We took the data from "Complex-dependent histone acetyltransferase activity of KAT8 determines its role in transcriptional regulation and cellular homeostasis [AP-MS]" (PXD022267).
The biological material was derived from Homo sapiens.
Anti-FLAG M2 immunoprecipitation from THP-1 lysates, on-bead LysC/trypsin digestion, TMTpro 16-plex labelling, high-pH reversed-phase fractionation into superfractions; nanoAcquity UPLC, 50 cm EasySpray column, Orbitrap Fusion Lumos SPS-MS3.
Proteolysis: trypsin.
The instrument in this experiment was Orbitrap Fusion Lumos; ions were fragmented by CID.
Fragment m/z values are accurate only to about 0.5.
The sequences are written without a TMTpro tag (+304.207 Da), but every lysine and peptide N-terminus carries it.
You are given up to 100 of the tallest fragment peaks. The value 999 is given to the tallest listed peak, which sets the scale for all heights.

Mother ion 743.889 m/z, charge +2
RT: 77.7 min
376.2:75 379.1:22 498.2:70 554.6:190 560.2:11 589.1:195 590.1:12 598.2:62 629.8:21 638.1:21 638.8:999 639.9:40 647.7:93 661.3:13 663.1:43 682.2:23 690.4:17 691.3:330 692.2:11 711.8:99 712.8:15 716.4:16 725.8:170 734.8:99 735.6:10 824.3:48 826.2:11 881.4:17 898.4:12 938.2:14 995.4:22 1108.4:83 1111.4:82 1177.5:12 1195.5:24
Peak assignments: 734.8 prec-18(2+) | 1108.4 b9 | 1111.4 y12 | 376.2 b1 | 824.3 b5 | 663.1 y8 | 1195.5 b10 | 995.4 b8 | 379.1 y4 | 881.4 b6 | 560.2 b3
Possible sequences:
- APSTYGGGLSVSS (prob. 0.90)
Modified residues: only the fixed ones; Calculated mass: 1485.7636 Da; Share of listed intensity explained: 18%; Bonds covered: 7 of 12; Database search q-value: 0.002; Precursor neutral mass: 1485.763 Da